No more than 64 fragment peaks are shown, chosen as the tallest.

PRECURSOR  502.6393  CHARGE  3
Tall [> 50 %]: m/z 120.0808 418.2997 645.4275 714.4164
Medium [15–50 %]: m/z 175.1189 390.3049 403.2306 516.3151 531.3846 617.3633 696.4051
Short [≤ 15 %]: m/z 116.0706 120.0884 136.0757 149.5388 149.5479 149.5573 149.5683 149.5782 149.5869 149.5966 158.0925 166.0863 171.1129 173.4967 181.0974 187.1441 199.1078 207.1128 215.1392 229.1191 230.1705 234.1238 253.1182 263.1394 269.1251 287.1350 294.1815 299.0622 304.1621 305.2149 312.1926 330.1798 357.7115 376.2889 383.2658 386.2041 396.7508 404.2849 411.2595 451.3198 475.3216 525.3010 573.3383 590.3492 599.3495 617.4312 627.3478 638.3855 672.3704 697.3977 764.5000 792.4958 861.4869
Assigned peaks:
- 175.1189: y1
- 304.1621: y2
- 403.2306: y3
- 516.3151: y4
- 617.3633: y5
- 714.4164: y6
- 357.7115: y6++
- 861.4869: y7
- 418.2997: b1
- 531.3846: b2
- 645.4275: b3
- 792.4958: b4
- 158.0925: y1-NH3
- 287.1350: y2-NH3
- 386.2041: y3-NH3
- 599.3495: y5-H2O
- 696.4051: y6-H2O
- 390.3049: a1
- 617.4312: a3
- 764.5000: a4
- 171.1129: internal-PT-CO
- 181.0974: internal-PT-H2O
- 187.1441: internal-TI-CO
- 199.1078: internal-PT
- 215.1392: internal-TI
- 229.1191: internal-VE
- 294.1815: internal-PTI-H2O
- 312.1926: internal-PTI
- 411.2595: internal-PTIV
- 120.0808: imm F
- 305.2149: whole tag
First choice: (tmtpro)-LLNFPTIVER
Confidence: 0.99
Formula: C64[13C]7H117N15[15N]2O18 | Calculated mass: 1504.8938 Da | Mass error: +1.5 ppm | Intensity explained: 77% | Bond coverage: 9 of 9 | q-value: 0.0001 | From protein: ATPase GET3 (Get3, O54984) | Order taken from the database: none

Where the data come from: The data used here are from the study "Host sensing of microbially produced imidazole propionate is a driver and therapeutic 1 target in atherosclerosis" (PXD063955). The sample comes from Mus musculus. Enzyme: trypsin. Fragmentation was carried out by HCD, with Orbitrap Fusion as the instrument.